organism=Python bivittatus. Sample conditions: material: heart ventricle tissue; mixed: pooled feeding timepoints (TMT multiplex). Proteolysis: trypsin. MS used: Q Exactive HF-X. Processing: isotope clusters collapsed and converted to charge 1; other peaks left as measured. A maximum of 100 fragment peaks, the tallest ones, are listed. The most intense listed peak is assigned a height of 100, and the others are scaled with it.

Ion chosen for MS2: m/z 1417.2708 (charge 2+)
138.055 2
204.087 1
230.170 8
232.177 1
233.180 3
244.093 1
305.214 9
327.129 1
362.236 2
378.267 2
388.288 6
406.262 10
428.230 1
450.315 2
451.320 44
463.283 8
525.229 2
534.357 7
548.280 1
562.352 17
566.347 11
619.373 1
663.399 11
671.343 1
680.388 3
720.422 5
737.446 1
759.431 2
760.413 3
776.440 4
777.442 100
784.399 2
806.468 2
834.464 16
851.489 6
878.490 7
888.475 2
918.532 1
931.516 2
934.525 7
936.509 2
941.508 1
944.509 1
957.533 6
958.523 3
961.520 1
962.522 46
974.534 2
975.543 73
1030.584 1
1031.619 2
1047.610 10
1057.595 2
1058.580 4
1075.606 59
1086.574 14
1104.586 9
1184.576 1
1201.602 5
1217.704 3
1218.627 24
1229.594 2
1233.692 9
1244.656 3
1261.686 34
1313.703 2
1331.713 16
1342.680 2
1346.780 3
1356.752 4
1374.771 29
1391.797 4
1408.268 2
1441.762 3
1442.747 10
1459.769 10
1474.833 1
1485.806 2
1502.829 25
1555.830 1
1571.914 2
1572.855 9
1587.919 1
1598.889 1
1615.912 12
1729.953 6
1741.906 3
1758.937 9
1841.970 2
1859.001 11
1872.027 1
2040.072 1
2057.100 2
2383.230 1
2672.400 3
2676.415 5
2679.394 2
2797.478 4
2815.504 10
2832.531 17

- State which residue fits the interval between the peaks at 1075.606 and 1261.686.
  They sit 186.080 apart, and that matches tryptophan (W) (residue mass 186.079).

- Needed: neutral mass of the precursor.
  Computed: 2832.527 Da. Method: (m/z − 1.00728) × 2.

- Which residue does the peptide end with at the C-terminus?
  That is lysine (K).

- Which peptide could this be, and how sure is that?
  #1 (tmtpro)-TGVTGNQIWLQINEPTPNDK(tmtpro), probability 99%

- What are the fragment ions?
  y1 (451.320), y2 (566.347), y3 (680.388), y4 (777.442), y5 (878.490), y6 (975.543), y7 (1104.586), y8 (1218.627), y9 (1331.713), y10 (1459.769), y11 (1572.855), y12 (1758.937), y13 (1872.027), y13++ (936.509), b1 (406.262), b2 (463.283), b3 (562.352), b4 (663.399), b5 (720.422), b6 (834.464), b7 (962.522), b8 (1075.606), b9 (1261.686), b10 (1374.771), b11 (1502.829), b12 (1615.912), b13 (1729.953), b14 (1859.001), b16 (2057.100), b19 (2383.230), y4-H2O (759.431), y4-NH3 (760.413), y6-H2O (957.533), y6-NH3 (958.523), y7-H2O (1086.574), y8-NH3 (1201.602), y9-H2O (1313.703), y10-H2O (1441.762), y10-NH3 (1442.747), y11-NH3 (1555.830), y12-NH3 (1741.906), b7-H2O (944.509), b8-NH3 (1058.580), b9-NH3 (1244.656), b10-H2O (1356.752), b11-NH3 (1485.806), b12-NH3 (1598.889), b14-NH3 (1841.970), b16-NH3 (2040.072), a1 (378.267), a3 (534.357), a6 (806.468), a7 (934.525), a8 (1047.610), a9 (1233.692), a10 (1346.780), a11 (1474.833), a12 (1587.919), precursor-H2O++ (1408.268), int(NE) (244.093), int(PND) (327.129), int(QIW) (428.230), int(PTPND) (525.229), tag ion (305.214)

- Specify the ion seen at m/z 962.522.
  Ion: b7. m/z: 962.522. Corresponds to the first 7 residues (TGVTGNQ), charge 1+.